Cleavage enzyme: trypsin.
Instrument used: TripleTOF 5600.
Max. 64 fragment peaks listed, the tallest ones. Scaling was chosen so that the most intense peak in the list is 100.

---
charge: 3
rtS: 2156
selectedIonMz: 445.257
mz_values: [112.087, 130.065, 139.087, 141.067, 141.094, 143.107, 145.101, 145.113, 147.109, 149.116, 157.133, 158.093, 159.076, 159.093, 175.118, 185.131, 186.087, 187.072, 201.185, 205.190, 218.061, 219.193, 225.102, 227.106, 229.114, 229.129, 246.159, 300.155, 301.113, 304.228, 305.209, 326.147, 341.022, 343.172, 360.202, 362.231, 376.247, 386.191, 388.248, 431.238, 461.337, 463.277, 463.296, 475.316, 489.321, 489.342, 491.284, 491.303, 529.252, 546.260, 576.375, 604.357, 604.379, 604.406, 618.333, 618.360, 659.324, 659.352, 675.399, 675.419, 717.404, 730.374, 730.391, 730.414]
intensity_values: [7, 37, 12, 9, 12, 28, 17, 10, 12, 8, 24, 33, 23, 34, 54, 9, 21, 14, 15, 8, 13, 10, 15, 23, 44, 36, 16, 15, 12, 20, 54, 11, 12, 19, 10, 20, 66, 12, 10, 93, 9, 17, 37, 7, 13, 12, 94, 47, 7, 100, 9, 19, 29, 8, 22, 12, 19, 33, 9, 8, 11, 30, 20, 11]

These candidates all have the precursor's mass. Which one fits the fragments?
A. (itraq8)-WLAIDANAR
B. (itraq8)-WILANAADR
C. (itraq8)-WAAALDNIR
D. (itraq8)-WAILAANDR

It's A: (itraq8)-WLAIDANAR. Matched ions (b and y): 10 for A, 5 for B, 2 for C and 5 for D.

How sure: confident
Assigned peaks:
m/z 175.118: y1 +R
m/z 246.159: y2 +A
m/z 360.202: y3 +N
m/z 431.238: y4 +A
m/z 546.260: y5 +D
m/z 659.352: y6 +I
m/z 730.391: y7 +A
m/z 491.284: b1 +(itraq8)-W
m/z 604.379: b2 +L
m/z 675.419: b3 +A
m/z 158.093: y1-NH3
m/z 229.129: y2-NH3
m/z 343.172: y3-NH3
m/z 463.296: a1
m/z 576.375: a2
m/z 157.133: internal LA-CO
m/z 159.076: internal DA-CO
m/z 185.131: internal LA
m/z 186.087: internal AN
m/z 187.072: internal DA
m/z 300.155: internal AID
m/z 112.087: immonium R-NH3
m/z 159.093: immonium W